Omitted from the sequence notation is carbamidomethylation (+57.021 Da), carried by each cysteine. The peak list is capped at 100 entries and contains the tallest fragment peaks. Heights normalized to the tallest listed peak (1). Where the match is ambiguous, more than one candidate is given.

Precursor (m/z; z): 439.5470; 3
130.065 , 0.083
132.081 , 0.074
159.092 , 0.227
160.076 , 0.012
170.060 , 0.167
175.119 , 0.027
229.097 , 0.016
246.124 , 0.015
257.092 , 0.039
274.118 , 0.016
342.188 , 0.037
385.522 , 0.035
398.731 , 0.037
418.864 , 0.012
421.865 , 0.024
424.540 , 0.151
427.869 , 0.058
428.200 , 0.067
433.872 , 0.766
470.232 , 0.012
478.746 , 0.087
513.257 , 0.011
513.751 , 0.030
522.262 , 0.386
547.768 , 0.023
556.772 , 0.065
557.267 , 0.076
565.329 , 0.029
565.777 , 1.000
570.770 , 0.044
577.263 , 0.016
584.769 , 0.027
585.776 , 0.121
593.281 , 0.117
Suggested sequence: WSSCLSRHQR
Confidence: secure
Modified residues: only the fixed ones
Matched intensity: 71%
Bond coverage: 6 of 9
Observed mass: 1315.619 Da
Residues the ladder does not order: S6-Q9
Fragment matches: 175.119 is y1 | 342.188 is y5++ | 398.731 is y6++ | 478.746 is y7++ | 522.262 is y8++ | 565.777 is y9++ | 274.118 is b2 | 470.232 is y7-NH3++ | 513.257 is y8-H2O++ | 513.751 is y8-NH3++ | 556.772 is y9-H2O++ | 557.267 is y9-NH3++ | 246.124 is a2 | 433.872 is prec-NH3+++ | 159.092 is imm(W)

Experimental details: Ion dissociation was performed by HCD. The sample consists of synthetic peptides.